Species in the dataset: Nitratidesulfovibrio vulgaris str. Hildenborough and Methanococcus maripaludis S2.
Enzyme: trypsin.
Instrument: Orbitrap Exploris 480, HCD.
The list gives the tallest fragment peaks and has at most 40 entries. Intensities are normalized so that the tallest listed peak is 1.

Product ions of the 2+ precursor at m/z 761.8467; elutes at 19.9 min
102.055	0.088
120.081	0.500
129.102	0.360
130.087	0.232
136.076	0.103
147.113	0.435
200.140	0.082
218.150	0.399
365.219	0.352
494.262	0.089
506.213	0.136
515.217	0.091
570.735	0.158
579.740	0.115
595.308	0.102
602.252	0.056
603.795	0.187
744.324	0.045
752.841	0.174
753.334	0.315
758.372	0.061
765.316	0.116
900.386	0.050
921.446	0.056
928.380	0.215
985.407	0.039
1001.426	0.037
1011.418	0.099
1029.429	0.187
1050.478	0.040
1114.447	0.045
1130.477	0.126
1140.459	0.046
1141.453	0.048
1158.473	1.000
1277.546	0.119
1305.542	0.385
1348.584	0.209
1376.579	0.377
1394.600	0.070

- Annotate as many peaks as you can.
  - Imm-E, 102.055
- Imm-F, 120.081
- y1-H2O, 129.102
- y1-NH3, 130.087
- Imm-Y, 136.076
- y1, 147.113
- y2-H2O, 200.140
- y2, 218.150
- y3, 365.219
- y4, 494.262
- b8-H2O^2, 506.213
- b8^2, 515.217
- b9-H2O^2, 570.735
- b9^2, 579.740
- y5, 595.308
- b5, 602.252
- y9^2, 603.795
- precursor-H2O^2, 752.841
- precursor-NH3^2, 753.334
- y6, 758.372
- b6, 765.316
- a7, 900.386
- b7, 928.380
- b8-H2O, 1011.418
- b8, 1029.429
- y8, 1050.478
- a9, 1130.477
- b9-H2O, 1140.459
- b9-NH3, 1141.453
- b9, 1158.473
- a10, 1277.546
- b10, 1305.542
- a11, 1348.584
- b11, 1376.579

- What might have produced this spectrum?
  NSDREYYTEFAK
How sure: very high

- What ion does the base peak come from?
  You are looking at b9 at m/z 1158.473, which corresponds to the first 9 residues (NSDREYYTE), charge 1+.

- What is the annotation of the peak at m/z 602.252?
  The peak at m/z 602.252 is assigned to b5, which represents the first 5 residues (NSDRE), charge 1+.

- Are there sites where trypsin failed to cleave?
  Total missed: 1 (after R4).